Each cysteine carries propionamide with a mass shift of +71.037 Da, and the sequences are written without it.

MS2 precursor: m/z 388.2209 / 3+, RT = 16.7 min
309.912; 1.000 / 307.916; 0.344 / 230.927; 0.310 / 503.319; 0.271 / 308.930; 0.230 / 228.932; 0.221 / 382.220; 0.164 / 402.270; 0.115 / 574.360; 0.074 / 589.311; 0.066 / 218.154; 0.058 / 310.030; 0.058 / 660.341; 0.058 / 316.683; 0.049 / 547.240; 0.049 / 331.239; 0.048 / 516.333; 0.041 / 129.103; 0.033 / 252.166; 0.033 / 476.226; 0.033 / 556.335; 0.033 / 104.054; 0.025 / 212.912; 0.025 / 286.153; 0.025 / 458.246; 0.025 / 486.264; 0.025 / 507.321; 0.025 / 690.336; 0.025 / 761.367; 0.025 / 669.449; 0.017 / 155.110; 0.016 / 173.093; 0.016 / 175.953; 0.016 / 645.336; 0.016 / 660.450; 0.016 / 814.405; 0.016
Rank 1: MKTDLATALAK [0.99]
Mods: none; Molecular formula: C50H91N13O16S; Monoisotopic mass: 1161.6427 Da; Precursor mass error: -1.6 ppm; Bonds covered: 6 of 10; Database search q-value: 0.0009
Peak assignments: 104.054 immonium M, 129.103 y1-H2O, 218.154 y2, 252.166 y5^2, 286.153 b5-H2O^2, 331.239 y3, 382.220 p-H2O^3, 402.270 y4, 476.226 b4, 503.319 y5, 556.335 y6-H2O, 574.360 y6, 589.311 b5, 660.341 b6, 669.449 y7-H2O, 814.405 b8-H2O

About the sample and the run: Sample origin: Dicentrarchus labrax. Sample conditions: run type: pooled QC. Proteins were cut into peptides with trypsin. Data were collected on TripleTOF 5600.